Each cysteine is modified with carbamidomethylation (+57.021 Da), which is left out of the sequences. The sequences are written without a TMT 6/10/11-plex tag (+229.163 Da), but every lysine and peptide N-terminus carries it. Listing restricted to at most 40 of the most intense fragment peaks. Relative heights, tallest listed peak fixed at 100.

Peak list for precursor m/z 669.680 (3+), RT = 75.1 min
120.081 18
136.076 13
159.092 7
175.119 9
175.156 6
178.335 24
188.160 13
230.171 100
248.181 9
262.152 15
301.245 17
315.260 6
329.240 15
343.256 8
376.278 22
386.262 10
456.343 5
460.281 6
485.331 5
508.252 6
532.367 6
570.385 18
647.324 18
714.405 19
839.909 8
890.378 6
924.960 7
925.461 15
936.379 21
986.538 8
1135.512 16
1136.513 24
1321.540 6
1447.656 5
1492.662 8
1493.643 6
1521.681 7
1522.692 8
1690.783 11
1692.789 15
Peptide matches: no peptide assigned
Neutral mass: 2006.018 Da

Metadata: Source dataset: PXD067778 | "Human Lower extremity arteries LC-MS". Sample source (organism): Homo sapiens. Recorded for this sample: material: lower extremity artery. Digestion protease: trypsin. MS/MS on TripleTOF 5600, fragmentation by HCD.